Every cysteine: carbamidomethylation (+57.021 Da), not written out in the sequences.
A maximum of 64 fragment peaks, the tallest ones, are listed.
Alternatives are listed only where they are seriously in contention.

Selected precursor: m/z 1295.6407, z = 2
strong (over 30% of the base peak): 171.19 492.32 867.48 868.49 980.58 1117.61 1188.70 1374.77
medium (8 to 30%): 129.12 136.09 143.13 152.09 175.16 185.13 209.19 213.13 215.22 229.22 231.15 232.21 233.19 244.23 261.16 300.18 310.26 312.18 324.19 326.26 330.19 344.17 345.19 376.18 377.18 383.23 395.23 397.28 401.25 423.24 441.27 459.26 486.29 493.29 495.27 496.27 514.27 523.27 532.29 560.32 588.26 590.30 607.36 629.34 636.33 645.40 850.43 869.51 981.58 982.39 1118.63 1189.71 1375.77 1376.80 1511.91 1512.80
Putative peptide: AVETIDFMTAHWAHLPYDFLGR (confidence 0.90)
Molecular formula: C121H172N30O32S | Calculated mass: 2589.2475 Da | Bond coverage: 16 of 21 | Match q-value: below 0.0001 | Source protein: GMP synthase [glutamine-hydrolyzing] (guaA, P64295) | Protein positions: 474-495 | Observed mass: 2589.267 Da | Order not shown by the fragments: A1-V2, F7-A10, P16-Y17
Peak labels:
136.09 → Imm-Y
143.13 → a2
171.19 → b2
175.16 → y1
215.22 → y2-NH3
232.21 → y2
300.18 → b3
345.19 → y3
383.23 → b4-H2O
401.25 → b4
486.29 → a5
492.32 → y4
493.29 → y4 13C
496.27 → b5-H2O
514.27 → b5
590.30 → y5-NH3
607.36 → y5
629.34 → b6
850.43 → y7-NH3
867.48 → y7
868.49 → y7 13C
980.58 → y8
981.58 → y8 13C
1117.61 → y9
1118.63 → y9 13C
1188.70 → y10
1189.71 → y10 13C
1374.77 → y11
1375.77 → y11 13C
1511.91 → y12
1512.80 → y12 13C

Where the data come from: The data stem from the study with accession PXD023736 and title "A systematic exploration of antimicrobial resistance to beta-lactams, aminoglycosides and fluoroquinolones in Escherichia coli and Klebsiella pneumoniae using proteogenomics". This sample is of Escherichia coli origin. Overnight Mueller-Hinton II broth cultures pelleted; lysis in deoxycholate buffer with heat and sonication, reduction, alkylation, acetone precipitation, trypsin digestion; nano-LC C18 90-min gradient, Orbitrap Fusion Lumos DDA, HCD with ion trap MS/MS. The sample: material: cell pellet; medium: Mueller-Hinton II broth; time: overnight culture. For digestion, trypsin was used. The mass spectrometer used was Orbitrap Fusion Lumos, with HCD as the fragmentation method. Fragment masses are of low resolution, good to about 0.5 m/z.